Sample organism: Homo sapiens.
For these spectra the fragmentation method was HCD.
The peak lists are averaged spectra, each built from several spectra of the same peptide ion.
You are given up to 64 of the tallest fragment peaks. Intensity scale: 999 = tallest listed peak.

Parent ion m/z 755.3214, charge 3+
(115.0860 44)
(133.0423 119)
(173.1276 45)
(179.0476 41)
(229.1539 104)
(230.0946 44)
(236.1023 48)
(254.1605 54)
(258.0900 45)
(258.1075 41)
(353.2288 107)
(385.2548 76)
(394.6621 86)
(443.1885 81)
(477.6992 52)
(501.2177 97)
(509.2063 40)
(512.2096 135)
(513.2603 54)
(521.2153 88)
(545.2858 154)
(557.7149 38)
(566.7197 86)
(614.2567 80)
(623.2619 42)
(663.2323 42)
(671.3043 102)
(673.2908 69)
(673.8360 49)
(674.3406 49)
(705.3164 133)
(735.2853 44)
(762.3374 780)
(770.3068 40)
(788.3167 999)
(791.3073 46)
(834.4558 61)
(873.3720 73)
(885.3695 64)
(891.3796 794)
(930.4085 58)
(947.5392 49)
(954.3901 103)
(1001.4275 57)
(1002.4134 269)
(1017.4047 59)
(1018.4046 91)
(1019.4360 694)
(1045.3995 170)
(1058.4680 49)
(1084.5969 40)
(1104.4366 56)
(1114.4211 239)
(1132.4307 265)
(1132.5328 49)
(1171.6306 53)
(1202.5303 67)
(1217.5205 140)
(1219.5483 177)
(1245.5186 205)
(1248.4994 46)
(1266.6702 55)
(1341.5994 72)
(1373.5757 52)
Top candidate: RPVC(cam)C(cam)DPC(cam)SLQEGC(cam)C(cam)RPI, probability 0.99
Modifications: carbamidomethylation on C4, carbamidomethylation on C5, carbamidomethylation on C8, carbamidomethylation on C14 and carbamidomethylation on C15 | Formula: C88H146N30O30S5 | Monoisotopic mass: 2262.9425 Da | Matched intensity: 83% | Residues the ladder does not order: R1-P2, P17-I18
Annotated peaks:
- 788.3167: b(6)
- 891.3796: y(7)
- 762.3374: y(6)
- 1019.4360: y(8)
- 1002.4134: y(8)-NH3
- 1132.4307: b(9)
- 1114.4211: b(9)-H2O
- 1245.5186: b(10)
- 1219.5483: y(10)
- 1045.3995: b(8)
- 545.2858: y(4)
- 1217.5205: a(10)
- 705.3164: y(5)
- 133.0423: Imm-C(cam)
- 353.2288: b(3)
- 229.1539: y(2)
- 501.2177: y(8)-H2O++
- 1018.4046: b(16)++
- 394.6621: b(6)++
- 566.7197: b(9)++
- 443.1885: b(7)++
- 614.2567: b(10)-H2O++
- 385.2548: y(3)
- 873.3720: y(7)-H2O
- 673.2908: b(5)
- 1202.5303: y(10)-NH3
- 885.3695: b(7)
- 1017.4047: a(8)
- 1001.4275: y(8)-H2O
- 1104.4366: a(9)
- 254.1605: b(2)
- 513.2603: b(4)
- 1373.5757: b(11)
- 1132.5328: y(9)
- 258.0900: int PC(cam)
- 230.0946: int PC(cam)-CO
- 623.2619: b(10)++
- 258.1075: int QE
- 770.3068: b(6)-H2O
- 557.7149: b(9)-H2O++